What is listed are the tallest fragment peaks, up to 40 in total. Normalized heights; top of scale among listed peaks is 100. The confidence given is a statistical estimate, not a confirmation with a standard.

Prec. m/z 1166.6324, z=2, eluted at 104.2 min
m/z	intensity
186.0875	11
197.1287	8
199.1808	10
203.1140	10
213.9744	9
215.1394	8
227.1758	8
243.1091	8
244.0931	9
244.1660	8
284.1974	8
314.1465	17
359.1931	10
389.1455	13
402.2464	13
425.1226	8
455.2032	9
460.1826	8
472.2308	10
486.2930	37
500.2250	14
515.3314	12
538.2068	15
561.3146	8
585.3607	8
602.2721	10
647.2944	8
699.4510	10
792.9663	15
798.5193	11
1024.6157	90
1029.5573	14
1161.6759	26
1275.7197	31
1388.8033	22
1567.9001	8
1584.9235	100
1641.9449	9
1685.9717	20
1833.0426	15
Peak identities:
mz,ion
186.0875,b3
197.1287,internal PV
199.1808,internal IL-CO
227.1758,internal IL
243.1091,internal GGQ
284.1974,internal VAI
314.1465,b4
402.2464,y4
472.2308,a5
500.2250,b5
515.3314,y5
561.3146,internal PVINH
647.2944,b6
699.4510,y7
792.9663,y15++
798.5193,y8
1024.6157,y10
1161.6759,y11
1275.7197,y12
1388.8033,y13
1567.9001,y15-NH3
1584.9235,y15
1685.9717,y16
1833.0426,y17
Sequences that fit:
#1 AGGQWFTPVINHPEVAILGIGR (99%)
Error: +0.6 ppm; Matched intensity: 72%; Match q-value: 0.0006; Neutral mass: 2331.250 Da; Specificity: one end was not made by the enzyme; Stretches of unproven order: A1-G3, P8-V9, P13-E14, A16-I17, G19-R22

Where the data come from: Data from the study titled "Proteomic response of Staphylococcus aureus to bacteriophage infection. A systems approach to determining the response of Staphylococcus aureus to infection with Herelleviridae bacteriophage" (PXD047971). Sample origin: Staphylococcus aureus. Experimental condition: strain: SA191REV (sequence type 239); material: cells; medium: LB. Enzyme used for proteolysis: trypsin. Spectrometer: Q Exactive HF.